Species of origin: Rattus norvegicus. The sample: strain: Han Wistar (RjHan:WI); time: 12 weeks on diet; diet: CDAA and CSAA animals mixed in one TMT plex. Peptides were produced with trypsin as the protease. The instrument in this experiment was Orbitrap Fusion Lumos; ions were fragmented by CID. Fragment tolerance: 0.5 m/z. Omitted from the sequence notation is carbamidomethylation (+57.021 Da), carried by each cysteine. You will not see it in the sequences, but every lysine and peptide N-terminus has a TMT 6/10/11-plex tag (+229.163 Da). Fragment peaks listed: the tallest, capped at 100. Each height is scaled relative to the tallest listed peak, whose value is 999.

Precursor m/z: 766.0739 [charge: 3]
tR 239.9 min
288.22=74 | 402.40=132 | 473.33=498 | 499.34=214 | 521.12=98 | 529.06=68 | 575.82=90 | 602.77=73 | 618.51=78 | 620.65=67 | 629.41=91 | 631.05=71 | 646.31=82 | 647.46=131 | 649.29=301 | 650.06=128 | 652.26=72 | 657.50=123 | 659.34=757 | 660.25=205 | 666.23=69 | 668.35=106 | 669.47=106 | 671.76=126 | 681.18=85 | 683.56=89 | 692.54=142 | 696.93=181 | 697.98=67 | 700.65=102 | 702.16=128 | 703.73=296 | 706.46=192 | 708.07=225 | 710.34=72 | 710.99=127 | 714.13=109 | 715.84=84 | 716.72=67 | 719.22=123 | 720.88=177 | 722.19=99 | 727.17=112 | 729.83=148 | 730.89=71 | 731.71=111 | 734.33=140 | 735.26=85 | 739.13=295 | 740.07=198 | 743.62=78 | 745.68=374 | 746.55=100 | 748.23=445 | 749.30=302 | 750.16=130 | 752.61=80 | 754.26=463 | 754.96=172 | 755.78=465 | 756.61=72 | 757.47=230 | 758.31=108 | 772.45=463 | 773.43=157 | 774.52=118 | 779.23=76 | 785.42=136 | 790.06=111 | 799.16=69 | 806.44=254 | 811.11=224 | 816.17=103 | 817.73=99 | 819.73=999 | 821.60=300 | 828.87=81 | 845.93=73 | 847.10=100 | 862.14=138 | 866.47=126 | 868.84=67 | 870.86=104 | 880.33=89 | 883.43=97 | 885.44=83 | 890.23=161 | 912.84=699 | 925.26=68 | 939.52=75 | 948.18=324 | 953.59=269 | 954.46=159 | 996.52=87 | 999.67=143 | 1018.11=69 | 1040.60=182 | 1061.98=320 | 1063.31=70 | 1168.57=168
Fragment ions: b12++ at 819.73 | y5 at 659.34 | b13++ at 912.84 | y4 at 473.33 | y6 at 772.45 | y12++ at 745.68 | b14++ at 948.18 | b16++ at 1061.98 | b9++ at 649.29 | b6 at 953.59 | b5 at 806.44 | b3 at 499.34 | y5 13C at 660.25 | b10++ at 706.46 | b7 at 1040.60 | b8 at 1168.57 | b6 13C at 954.46 | y6 13C at 773.43 | y8 at 999.67 | y7 at 885.44 | a4 at 618.51 | y2 at 288.22
Candidate sequences:
  LGVFCFSQENIIWANLR, 99%
Elemental formula: C103[13C]4H163N26[15N]O27S
Bonds covered: 13 of 16
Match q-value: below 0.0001
Stretches of unproven order: L1-V3, F4-C5